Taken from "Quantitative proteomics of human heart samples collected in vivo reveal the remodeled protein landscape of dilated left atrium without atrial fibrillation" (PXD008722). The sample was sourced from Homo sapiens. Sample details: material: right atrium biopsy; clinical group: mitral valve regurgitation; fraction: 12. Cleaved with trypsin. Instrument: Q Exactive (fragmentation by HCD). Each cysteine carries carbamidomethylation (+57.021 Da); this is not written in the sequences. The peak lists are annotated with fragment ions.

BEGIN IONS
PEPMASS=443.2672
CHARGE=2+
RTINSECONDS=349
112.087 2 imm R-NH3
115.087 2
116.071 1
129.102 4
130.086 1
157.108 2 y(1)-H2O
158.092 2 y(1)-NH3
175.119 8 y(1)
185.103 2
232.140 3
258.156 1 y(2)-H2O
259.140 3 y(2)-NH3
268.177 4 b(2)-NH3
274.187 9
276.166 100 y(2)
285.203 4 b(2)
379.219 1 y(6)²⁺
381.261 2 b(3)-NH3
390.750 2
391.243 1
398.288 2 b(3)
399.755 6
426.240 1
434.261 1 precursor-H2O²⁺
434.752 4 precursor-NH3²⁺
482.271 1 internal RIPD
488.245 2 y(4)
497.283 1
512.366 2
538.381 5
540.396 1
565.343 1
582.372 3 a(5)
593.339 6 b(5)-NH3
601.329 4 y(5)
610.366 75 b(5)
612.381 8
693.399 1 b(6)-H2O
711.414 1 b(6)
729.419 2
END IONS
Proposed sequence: KRIPDTR, high, 99%
Molecular formula: C37H68N14O11
Explained intensity: 81%
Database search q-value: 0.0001
Neutral mass: 884.520 Da
Order taken from the database: P4-D5